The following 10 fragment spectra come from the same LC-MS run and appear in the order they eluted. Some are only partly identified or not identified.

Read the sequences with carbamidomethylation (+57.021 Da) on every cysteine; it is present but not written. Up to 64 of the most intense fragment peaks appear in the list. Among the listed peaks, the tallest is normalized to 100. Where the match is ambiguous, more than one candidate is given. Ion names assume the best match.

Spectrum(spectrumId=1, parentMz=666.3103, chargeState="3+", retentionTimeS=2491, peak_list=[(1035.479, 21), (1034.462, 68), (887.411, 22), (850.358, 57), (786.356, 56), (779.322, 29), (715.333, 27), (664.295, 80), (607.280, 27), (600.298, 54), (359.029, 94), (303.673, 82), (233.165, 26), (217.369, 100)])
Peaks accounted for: y(5) 607.280 | y(6) +G 664.295 | y(7) +D 779.322 | y(8) +A 850.358 | b(9) 887.411 | b(10) +F 1034.462 | y(6)-CH4SO 600.298 | y(8)-CH4SO 786.356
Best hit: VGDSVEKGDFIADGPSM[+15.9949]EK, highly likely, 90%
Monoisotopic mass: 1995.9095 Da
Precursor neutral mass: 1995.909 Da

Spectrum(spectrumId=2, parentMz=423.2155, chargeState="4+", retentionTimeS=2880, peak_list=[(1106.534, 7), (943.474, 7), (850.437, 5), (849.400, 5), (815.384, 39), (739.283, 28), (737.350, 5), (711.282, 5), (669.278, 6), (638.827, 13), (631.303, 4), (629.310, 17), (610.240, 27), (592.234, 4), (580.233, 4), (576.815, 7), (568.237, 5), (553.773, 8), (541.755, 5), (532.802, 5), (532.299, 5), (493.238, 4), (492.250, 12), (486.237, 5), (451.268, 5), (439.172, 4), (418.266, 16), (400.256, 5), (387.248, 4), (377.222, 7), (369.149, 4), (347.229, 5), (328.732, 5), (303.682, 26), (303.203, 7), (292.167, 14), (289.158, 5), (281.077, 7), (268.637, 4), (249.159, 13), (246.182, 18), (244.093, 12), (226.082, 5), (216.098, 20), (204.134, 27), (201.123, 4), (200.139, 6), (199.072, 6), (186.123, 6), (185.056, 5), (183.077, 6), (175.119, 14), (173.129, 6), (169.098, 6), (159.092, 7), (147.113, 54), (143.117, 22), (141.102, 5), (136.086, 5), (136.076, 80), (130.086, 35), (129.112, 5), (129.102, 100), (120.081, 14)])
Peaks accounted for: y(1) +K 147.113 | y(2) +V 246.182 | y(3) +M 377.222 | y(4) +D 492.250 | y(5) +H 629.310 | y(6) +W 815.384 | y(7) +K 943.474 | y(8) +Y 1106.534 | y(8)²⁺ 553.773 | y(10)²⁺ +GI 638.827 | y(1)-H2O 129.102 | y(1)-NH3 130.086 | a(2) 186.123 | internal WHD 439.172 | imm Y 136.076 | imm W 159.092
Best hit: VNEAGIYKWHDMVK, almost certain, 99%
Monoisotopic mass: 1688.8345 Da
Precursor neutral mass: 1688.833 Da

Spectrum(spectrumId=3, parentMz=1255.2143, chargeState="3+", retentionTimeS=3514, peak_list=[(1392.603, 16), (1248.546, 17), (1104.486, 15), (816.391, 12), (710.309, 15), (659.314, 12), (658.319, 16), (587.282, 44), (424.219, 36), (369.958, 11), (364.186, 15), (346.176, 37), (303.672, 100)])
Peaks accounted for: y(3) +NYK 424.219 | y(4) +Y 587.282 | y(5) +A 658.319 | y(7) +SA 816.391 | y(10) +SSN 1104.486 | y(12) +GS 1248.546 | y(14) +GS 1392.603 | b(3) +ISY 364.186 | b(3)-H2O 346.176
Best hit: ISYISNYPNQDQSSQSQAADSSGSGSSSNSAAYNYK, about even, 60%; alternatively anything else, about even, 40%
Precursor neutral mass: 3762.621 Da

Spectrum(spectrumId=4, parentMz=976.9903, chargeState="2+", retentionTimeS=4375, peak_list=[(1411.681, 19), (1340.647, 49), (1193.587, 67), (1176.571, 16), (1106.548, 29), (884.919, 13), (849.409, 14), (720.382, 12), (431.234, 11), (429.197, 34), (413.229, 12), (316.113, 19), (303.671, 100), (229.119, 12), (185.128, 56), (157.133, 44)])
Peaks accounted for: y(4) 431.234 | y(7) +FAA 720.382 | y(8) +E 849.409 | y(10) +KE 1106.548 | y(11) +S 1193.587 | y(12) +F 1340.647 | y(13) +A 1411.681 | y(16)²⁺ +IDE 884.919 | b(2) +AI 185.128 | b(4) +ID 413.229 | y(11)-NH3 1176.571 | a(2) 157.133 | internal DEA 316.113 | internal IDEA 429.197
Best hit: AIIDEAFSKEEFAAAARN, highly likely, 90%
Monoisotopic mass: 1951.9640 Da
Precursor neutral mass: 1951.966 Da

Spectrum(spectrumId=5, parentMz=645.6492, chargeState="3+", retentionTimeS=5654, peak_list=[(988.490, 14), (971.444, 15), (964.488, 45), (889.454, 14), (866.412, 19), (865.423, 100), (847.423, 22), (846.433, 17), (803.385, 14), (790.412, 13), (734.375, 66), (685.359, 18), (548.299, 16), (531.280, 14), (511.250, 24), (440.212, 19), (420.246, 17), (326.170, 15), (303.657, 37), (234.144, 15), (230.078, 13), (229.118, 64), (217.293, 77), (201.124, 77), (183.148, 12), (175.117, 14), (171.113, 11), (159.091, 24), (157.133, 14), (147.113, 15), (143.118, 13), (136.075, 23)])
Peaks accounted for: y(1) +K 147.113 | y(2) +S 234.144 | y(4) +SV 420.246 | y(5) +Q 548.299 | y(6) +W 734.375 | y(7) +M 865.423 | y(8) +V 964.488 | b(2) +VE 229.118 | b(9) 971.444 | y(5)-NH3 531.280 | y(7)-H2O 847.423 | a(2) 201.124 | internal AV-CO 143.118 | internal AV 171.113 | internal DN 230.078 | internal PLD 326.170 | internal PLDN 440.212 | internal PLDNA 511.250 | imm W 159.091
Best hit: VEMTPLDNAVMWQSVSK, almost certain, 99%
Monoisotopic mass: 1933.9278 Da
Precursor neutral mass: 1933.926 Da

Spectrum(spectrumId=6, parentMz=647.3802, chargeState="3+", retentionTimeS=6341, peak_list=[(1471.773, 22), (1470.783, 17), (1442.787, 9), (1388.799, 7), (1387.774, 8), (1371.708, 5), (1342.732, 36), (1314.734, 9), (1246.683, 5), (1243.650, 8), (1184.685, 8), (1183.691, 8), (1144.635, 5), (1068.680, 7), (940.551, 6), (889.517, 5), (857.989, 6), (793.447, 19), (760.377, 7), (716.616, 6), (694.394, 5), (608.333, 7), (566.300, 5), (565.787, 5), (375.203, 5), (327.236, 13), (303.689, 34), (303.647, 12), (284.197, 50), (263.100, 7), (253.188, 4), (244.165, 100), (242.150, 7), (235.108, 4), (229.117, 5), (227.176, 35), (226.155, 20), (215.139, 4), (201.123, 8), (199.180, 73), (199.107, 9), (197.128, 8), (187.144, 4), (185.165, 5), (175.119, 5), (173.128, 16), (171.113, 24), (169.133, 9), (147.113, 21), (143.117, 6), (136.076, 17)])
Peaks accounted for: y(1) +K 147.113 | y(2) +P 244.165 | y(9) 1068.680 | y(10) +D 1183.691 | y(12) +GF 1387.774 | y(12)²⁺ 694.394 | y(14)²⁺ +PT 793.447 | b(2) +LL 227.176 | b(3) +G 284.197 | y(2)-H2O 226.155 | a(2) 199.180 | internal LG-CO 143.117 | internal VP-CO 169.133 | internal LG 171.113 | internal IT-CO 187.144 | internal VP 197.128 | internal PT 199.107 | internal DI-CO 201.123 | internal IT 215.139 | internal DI 229.117 | internal FD-CO 235.108 | internal LGA 242.150 | internal FD 263.100 | y(10) 13C 1184.685
Best hit: LLGAPTGFDITIRELVPK, highly likely, 90%
Monoisotopic mass: 1939.1142 Da
Precursor neutral mass: 1939.119 Da

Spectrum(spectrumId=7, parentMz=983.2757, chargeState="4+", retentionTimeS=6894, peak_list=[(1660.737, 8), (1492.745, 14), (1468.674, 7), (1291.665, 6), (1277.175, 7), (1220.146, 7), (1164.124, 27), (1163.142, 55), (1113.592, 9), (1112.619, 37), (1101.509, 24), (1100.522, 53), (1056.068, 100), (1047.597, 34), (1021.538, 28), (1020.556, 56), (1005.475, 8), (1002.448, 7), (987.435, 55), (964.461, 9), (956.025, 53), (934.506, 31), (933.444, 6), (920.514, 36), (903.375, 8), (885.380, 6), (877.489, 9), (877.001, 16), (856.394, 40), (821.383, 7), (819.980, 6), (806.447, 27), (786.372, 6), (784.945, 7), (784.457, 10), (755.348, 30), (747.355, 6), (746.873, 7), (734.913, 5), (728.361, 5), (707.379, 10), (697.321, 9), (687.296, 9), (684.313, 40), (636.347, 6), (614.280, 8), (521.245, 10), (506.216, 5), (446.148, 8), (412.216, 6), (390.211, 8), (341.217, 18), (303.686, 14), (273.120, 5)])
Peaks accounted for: y(13)²⁺ 734.913 | y(14)²⁺ +V 784.457 | y(15)²⁺ +A 819.980 | y(16)²⁺ +N 877.001 | y(17)²⁺ +S 920.514 | y(18)²⁺ +A 956.025 | y(19)²⁺ +E 1020.556 | y(20)²⁺ +A 1056.068 | y(21)²⁺ +L 1112.619 | y(22)²⁺ +T 1163.142 | y(24)²⁺ +DI 1277.175 | b(6) 636.347 | b(7) +A 707.379 | b(8) +V 806.447 | b(10) +GA 934.506 | b(11) +I 1047.597 | b(15) 1492.745 | b(15)²⁺ 746.873 | y(9)-NH3 1021.538 | internal ASN 273.120 | internal VGAI 341.217
Best hit: VNVVHSAVGAINESDITLAEASNAVIIGFNVRPTPQAR, highly likely, 90%
Monoisotopic mass: 3929.0759 Da
Precursor neutral mass: 3929.074 Da
Likely co-fragmented peptide: TATYSYYAVPVAGSSDTLLMTAYMTNR/3 at m/z 983.13, with y(3) 390.211 | y(5) 684.313 | b(6) 687.296 | y(6) 755.348 | y(7) 856.394 | y(8) 987.435 | y(9) 1100.522

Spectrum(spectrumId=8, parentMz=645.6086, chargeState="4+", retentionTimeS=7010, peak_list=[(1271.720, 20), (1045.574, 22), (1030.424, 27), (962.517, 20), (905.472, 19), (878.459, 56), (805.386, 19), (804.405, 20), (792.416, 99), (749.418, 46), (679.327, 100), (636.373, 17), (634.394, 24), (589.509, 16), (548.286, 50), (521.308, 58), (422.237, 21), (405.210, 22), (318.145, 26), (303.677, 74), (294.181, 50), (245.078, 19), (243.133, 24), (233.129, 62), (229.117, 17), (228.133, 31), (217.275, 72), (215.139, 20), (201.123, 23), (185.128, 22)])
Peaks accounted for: y(2) +FK 294.181 | y(3) +Q 422.237 | y(4) +V 521.308 | y(5) +I 634.394 | y(6) +D 749.418 | y(7) +E 878.459 | y(16)²⁺ 962.517 | b(2) +IN 228.133 | b(11) 1271.720 | b(11)²⁺ 636.373 | y(3)-NH3 405.210 | internal PYG 318.145
Best hit: INDKGKLELFLPYGLEDIVQFK, highly likely, 90%
Monoisotopic mass: 2578.4047 Da
Precursor neutral mass: 2578.405 Da

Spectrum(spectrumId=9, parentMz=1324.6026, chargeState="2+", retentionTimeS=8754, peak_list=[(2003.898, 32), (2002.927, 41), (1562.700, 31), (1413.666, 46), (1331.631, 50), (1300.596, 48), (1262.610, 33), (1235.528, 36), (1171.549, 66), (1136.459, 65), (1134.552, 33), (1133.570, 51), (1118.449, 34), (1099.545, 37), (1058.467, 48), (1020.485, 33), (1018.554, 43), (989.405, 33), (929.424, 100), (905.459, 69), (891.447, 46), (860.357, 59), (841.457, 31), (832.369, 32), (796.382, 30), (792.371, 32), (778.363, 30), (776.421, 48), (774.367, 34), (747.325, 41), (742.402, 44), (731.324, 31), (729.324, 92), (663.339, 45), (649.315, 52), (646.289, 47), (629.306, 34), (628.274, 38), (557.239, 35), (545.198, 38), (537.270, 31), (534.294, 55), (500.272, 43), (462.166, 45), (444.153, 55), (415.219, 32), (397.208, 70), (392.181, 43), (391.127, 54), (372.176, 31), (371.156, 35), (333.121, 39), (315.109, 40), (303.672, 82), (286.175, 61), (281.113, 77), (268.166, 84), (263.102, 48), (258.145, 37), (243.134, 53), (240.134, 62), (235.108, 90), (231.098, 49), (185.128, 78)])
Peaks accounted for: y(2) +FD 281.113 | y(7) 929.424 | y(8) +E 1058.467 | y(9) +L 1171.549 | y(10) +E 1300.596 | y(11) +L 1413.666 | y(16) 2002.927 | b(2) +AL 185.128 | b(3) +T 286.175 | b(4) +E 415.219 | b(6) +CA 646.289 | b(7) +T 747.325 | b(10) +MEE 1136.459 | b(11) +V 1235.528 | y(2)-H2O 263.102 | b(3)-H2O 268.166 | b(4)-H2O 397.208 | b(5)-H2O 557.239 | b(6)-H2O 628.274 | b(7)-H2O 729.324 | b(8)-H2O 860.357 | b(9)-H2O 989.405 | b(10)-H2O 1118.449 | internal TE 231.098 | internal EK-H2O 240.134 | internal LE 243.134 | internal EK 258.145 | internal CAT-H2O 315.109 | internal CAT 333.121 | internal ELE 372.176 | internal TEC 391.127 | internal YID 392.181 | internal TECA 462.166 | internal ELEK 500.272 | internal KEYI 534.294
Best hit: ALTECATMEEVLELEKEYIDFD, almost certain, 99%
Monoisotopic mass: 2647.1921 Da
Precursor neutral mass: 2647.191 Da

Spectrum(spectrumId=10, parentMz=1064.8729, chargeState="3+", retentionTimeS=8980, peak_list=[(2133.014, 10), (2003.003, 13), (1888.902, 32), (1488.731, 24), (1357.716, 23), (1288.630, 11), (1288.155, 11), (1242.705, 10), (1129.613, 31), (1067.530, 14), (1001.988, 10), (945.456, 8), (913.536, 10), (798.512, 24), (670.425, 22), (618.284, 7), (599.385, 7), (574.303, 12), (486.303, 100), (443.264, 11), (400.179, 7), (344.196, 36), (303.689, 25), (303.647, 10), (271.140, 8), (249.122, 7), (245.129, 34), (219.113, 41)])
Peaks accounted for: y(4) 486.303 | y(5) +I 599.385 | y(6) +A 670.425 | y(7) +K 798.512 | y(8) +D 913.536 | y(10) +TD 1129.613 | y(11) +I 1242.705 | y(12) +D 1357.716 | y(17) 1888.902 | y(19) +ML 2133.014 | y(23)²⁺ 1288.155 | b(2) +AF 219.113 | b(6) 618.284 | b(24)-H2O²⁺ 1288.630 | internal PF 245.129 | internal VGN 271.140 | internal PFV 344.196 | internal VGNE 400.179 | internal PFVV 443.264 | internal PFVVM 574.303
Best hit: AFVGNEPFVVMLGDDLMDITDDKAIPLTR, highly likely, 90%
Monoisotopic mass: 3191.5883 Da
Precursor neutral mass: 3191.597 Da

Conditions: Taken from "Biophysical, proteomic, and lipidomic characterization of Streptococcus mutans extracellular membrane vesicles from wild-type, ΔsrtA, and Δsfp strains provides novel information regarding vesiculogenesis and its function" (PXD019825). Species sampled: Streptococcus mutans serotype C. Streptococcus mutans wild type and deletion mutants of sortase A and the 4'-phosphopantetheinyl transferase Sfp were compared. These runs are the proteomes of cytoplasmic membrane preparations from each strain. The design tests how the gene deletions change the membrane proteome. Sample conditions: material: cytoplasmic membrane; medium: Terleckyj defined medium; genotype: wild type. Protease for the digest: trypsin. These spectra were measured on Q Exactive HF.